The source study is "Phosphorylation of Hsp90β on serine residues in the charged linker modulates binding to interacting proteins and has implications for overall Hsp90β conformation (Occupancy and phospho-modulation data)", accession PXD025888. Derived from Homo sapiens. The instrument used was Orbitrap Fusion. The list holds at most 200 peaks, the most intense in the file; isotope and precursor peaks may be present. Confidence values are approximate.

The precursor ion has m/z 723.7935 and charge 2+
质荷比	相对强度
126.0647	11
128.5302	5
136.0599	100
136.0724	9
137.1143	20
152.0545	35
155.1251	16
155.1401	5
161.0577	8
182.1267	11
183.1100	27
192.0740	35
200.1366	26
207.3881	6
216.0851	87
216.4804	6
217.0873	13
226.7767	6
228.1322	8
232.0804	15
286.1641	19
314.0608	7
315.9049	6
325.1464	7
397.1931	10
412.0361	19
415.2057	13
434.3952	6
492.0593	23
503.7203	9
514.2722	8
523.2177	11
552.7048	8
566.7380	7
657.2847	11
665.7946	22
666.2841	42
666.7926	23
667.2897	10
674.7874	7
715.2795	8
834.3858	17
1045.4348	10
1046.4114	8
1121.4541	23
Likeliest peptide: QVDGDNS(ph)HVEMK(+8), 99%
PTMs: phosphorylation on S7 and a heavy SILAC label on K12 | Formula: C48[13C]6H88N15[15N]2O25PS | Monoisotopic mass: 1445.5738 Da | Mass error: -0.9 ppm | Intensity explained: 24% | Bond coverage: 6 of 11 | Protein match: Transferrin receptor protein 1 (TFRC, P02786) | Position in protein: 28-39 | Precursor neutral mass: 1445.572 Da
Peak assignments: 155.1251: y1; 286.1641: y2; 415.2057: y3; 514.2722: y4; 552.7048: y9^2; 228.1322: b2; 137.1143: y1-H2O; 397.1931: y3-H2O; 834.3858: y7-H3PO4; 503.7203: y9-H3PO4^2; 1121.4541: y10-H3PO4; 325.1464: b3-H2O; 200.1366: a2; 715.2795: parent-NH3^2